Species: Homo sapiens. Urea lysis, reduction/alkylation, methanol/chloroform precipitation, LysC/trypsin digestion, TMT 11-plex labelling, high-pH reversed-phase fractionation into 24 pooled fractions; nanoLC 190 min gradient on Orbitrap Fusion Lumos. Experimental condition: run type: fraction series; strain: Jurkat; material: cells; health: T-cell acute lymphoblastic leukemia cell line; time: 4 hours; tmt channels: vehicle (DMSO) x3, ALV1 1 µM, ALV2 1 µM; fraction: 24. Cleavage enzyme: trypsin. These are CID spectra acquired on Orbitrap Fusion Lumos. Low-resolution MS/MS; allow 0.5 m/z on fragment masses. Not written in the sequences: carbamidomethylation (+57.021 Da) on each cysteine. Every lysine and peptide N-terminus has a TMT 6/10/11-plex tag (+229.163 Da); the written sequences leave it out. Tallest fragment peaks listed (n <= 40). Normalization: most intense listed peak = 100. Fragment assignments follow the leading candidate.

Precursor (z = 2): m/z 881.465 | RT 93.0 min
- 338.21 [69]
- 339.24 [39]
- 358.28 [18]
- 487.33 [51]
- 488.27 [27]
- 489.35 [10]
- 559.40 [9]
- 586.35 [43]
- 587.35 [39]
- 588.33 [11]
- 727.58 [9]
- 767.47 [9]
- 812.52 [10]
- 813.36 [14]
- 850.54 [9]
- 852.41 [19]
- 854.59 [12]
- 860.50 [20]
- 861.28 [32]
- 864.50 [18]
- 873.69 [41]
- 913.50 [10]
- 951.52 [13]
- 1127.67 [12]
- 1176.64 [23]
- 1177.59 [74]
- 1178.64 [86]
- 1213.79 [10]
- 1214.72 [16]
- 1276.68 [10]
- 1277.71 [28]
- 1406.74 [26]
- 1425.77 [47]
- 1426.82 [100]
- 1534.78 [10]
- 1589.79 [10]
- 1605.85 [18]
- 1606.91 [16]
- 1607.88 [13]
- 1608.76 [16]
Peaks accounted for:
338.21	y2
1176.64	y10
358.28	b1
487.33	b2
586.35	b3
812.52	b5
1406.74	b11-H2O
First choice: QEVPEVTLSPDYR
Assignment confidence: strong, 90%
Modified residues: only the fixed ones; Explained intensity: 23%; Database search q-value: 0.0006; Organism: Homo sapiens; Measured neutral mass: 1760.915 Da; Residues the ladder does not order: P4-E5, V6-D11, Y12-R13